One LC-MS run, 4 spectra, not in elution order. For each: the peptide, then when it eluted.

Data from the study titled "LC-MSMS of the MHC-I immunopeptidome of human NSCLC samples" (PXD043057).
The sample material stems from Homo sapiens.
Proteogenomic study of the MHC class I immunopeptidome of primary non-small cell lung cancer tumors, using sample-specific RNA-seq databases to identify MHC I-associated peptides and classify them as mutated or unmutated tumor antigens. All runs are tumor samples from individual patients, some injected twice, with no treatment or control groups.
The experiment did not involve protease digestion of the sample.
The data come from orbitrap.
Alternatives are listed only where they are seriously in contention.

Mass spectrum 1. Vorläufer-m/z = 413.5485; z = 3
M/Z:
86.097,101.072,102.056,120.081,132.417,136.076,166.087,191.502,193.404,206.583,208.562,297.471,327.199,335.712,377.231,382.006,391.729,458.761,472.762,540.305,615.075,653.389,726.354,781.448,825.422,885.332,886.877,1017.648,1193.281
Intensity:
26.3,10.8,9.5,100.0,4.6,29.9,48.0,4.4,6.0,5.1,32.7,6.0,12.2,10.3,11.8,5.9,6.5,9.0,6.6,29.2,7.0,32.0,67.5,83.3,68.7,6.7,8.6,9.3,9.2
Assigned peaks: 166.087 y1, 540.305 b4, 653.389 b5, 327.199 b5(2+), 781.448 b6, 472.762 b7(2+), 86.097 immonium L/I, 101.072 immonium Q, 102.056 immonium E, 120.081 immonium F, 136.076 immonium Y
Peptide call: FRVHLQYEF (99%)
Elution time: 82.4 minutes

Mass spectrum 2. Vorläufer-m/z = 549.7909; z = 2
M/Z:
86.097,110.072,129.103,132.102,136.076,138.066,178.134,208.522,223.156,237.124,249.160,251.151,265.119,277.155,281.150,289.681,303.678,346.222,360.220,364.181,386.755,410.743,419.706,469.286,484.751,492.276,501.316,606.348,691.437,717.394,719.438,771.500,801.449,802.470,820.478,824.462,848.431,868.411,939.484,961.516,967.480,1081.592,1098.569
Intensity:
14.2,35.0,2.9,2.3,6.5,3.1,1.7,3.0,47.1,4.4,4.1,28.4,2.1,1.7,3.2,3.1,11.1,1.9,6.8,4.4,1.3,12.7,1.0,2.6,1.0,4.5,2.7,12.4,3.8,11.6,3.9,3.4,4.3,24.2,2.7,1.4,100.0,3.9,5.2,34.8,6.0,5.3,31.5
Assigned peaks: 132.102 y1, 501.316 y4, 717.394 y6, 848.431 y7, 961.516 y8, 251.151 b2, 868.411 b7, 967.480 b8, 364.181 b3-18, 223.156 a2, 939.484 a8, 1098.569 precursor, 86.097 immonium L/I, 110.072 immonium H
Peptide call: HIMSERNVL (99%)
Elution time: 46.3 minutes

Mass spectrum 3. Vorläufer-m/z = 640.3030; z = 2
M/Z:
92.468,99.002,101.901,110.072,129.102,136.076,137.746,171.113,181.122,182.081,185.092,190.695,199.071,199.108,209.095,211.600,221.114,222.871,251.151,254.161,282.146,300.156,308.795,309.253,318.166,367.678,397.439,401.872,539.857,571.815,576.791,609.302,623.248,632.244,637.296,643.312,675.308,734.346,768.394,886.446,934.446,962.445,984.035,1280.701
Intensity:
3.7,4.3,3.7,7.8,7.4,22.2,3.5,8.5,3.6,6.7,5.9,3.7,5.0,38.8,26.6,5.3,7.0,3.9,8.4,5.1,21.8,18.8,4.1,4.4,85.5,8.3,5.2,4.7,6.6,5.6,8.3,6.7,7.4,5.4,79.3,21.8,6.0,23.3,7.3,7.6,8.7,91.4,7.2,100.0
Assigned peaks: 221.114 y2, 318.166 y3, 643.312 y6, 251.151 b2, 637.296 b5, 734.346 b6, 367.678 b6(2+), 962.445 b8, 300.156 y3-18, 609.302 a5, 934.446 a8, 171.113 int PT-28, 199.108 int PT, 110.072 immonium H
Peptide call: HLQEEPPMPTT (99%)
Elution time: 46.6 minutes

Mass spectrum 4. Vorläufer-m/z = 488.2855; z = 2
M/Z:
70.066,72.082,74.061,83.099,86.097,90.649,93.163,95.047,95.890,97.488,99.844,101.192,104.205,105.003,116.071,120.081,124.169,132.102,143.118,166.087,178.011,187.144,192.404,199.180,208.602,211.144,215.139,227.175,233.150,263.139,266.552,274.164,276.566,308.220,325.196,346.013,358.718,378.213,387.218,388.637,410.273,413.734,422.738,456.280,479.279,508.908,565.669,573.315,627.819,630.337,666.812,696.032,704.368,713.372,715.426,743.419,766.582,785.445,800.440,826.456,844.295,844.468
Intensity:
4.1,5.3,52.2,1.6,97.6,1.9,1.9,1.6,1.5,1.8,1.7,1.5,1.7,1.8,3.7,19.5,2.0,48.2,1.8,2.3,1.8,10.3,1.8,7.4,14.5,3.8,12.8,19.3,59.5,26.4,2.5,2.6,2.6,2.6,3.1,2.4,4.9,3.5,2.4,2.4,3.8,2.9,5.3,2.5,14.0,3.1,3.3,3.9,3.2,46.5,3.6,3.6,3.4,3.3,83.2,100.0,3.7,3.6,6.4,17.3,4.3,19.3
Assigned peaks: 132.102 y1, 233.150 y2, 325.196 b3, 573.315 b5, 630.337 b6, 743.419 b7, 844.468 b8, 422.738 b8(2+), 215.139 y2-18, 826.456 b8-18, 413.734 b8-18(2+), 715.426 a7, 479.279 precursor-18(2+), 70.066 immonium P, 74.061 immonium T, 86.097 immonium L/I, 120.081 immonium F
Peptide call: APRTFGLTL (99%)
Elution time: 85.2 minutes